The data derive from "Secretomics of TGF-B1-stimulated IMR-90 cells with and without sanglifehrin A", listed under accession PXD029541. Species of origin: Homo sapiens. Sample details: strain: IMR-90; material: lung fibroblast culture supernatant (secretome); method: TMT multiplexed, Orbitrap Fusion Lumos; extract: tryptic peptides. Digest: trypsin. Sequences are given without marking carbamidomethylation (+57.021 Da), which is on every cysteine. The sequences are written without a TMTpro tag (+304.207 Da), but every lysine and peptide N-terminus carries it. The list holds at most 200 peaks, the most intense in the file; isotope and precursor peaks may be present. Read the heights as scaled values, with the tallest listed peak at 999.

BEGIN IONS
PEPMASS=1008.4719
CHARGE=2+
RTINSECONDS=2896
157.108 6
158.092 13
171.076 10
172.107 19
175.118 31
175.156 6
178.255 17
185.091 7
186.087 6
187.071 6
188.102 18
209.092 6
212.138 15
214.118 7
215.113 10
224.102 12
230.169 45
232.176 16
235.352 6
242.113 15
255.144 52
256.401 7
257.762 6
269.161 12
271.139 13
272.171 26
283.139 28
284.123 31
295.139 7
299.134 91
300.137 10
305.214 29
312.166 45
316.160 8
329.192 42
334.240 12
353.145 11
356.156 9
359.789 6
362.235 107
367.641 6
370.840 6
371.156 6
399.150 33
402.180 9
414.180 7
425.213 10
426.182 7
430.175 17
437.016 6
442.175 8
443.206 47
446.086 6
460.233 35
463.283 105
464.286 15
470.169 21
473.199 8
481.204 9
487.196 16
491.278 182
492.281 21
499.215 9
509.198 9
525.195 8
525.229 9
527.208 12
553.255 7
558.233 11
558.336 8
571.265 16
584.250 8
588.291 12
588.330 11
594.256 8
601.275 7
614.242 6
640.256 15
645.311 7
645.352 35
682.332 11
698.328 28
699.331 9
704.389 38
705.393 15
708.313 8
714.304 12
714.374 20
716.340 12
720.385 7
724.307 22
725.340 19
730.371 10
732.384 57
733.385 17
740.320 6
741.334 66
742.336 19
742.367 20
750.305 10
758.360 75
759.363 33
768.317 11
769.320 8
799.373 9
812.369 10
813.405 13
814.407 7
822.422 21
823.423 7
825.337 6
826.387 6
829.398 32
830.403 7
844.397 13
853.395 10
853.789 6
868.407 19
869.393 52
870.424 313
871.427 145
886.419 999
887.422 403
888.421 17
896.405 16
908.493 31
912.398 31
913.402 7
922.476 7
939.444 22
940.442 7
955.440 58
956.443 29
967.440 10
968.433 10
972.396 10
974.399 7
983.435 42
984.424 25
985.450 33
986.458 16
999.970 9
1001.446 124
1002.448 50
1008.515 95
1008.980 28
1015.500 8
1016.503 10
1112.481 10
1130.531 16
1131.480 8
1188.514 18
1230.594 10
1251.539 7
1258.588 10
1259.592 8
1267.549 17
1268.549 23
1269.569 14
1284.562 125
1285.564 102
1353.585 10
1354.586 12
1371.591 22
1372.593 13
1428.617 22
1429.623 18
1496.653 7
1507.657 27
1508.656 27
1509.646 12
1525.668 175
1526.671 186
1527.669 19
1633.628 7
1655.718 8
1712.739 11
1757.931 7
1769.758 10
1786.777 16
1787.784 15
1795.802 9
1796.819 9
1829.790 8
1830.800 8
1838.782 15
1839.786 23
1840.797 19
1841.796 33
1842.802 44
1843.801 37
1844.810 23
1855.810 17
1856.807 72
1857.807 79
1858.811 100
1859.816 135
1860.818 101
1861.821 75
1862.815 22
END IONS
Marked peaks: y1 +R 175.118, y2 +P 272.171, y3 +G 329.192, y4 +M 460.233, y5 +Q 588.291, y6 +G 645.311, y7 +P(ox) 758.360, y8 +A 829.398, y9 +G 886.419, y10 +N(deam) 1001.446, y12 2+ +GE 594.256, y13 +P 1284.562, y14 +S 1371.591, y15 +G 1428.617, y16 +P 1525.668, b1 +G 362.235, b2 +E 491.278, b3 +P 588.330, b4 +G 645.352, b5 +S 732.384, b8 +PGE 1015.500, b9 +N(deam) 1130.531, b11 +GA 1258.588, y1-H2O 157.108, y1-NH3 158.092, y2-NH3 255.144, y3-NH3 312.166, y4-NH3 443.206, y5-NH3 571.265, y7-NH3 741.334, y8-NH3 812.369, y9-NH3 869.393, y10-NH3 984.424, y11-H2O 1112.481, y14-H2O 1353.585, y16-H2O 1507.657, b5-H2O 714.374, a1 334.240, a2 463.283, a5 704.389, a11 1230.594, int. P(ox)G 171.076, int. SP 185.091, int. GQ 186.087, int. GE 187.071, int. PGS-H2O 224.102, int. PGS 242.113, int. EPG 284.123, int. P(ox)GQ 299.134, int. EPGS 371.156, int. PGEN(deam) 399.150, int. QMGP 414.180, int. P(ox)GQM 430.175, int. P(ox)GQMG 487.196, int. PGSPGE 525.229, int. PGEN(deam)GA 527.208, int. P(ox)GQMGP 584.250, whole tag 305.214, int. P(ox)GQ 13C 300.137, a2 13C 464.286, b2 13C 492.281, a5 13C 705.393, b5 13C 733.385, y7-NH3 13C 742.336, y7 13C 759.363, y8 13C 830.403, y9 13C 887.422, y9 13C2 888.421, y10 13C 1002.448, b11 13C 1259.592, y13 13C 1285.564, y14-H2O 13C 1354.586, y14 13C 1372.593, y15 13C 1429.623, y16-H2O 13C 1508.656, y16 13C 1526.671, y16 13C2 1527.669
Possible sequences: {"GEPGSPGEN(deam)GAP(ox)GQMGPR": "99%"}
Molecular formula: C76[13C]7H131N23[15N]2O31S | Bonds covered: 16 of 17 | Protein match: Collagen alpha-1(I) chain (COL1A1, P02452) | Location: 287-304 | Taxon: Homo sapiens | Measured neutral mass: 2014.929 Da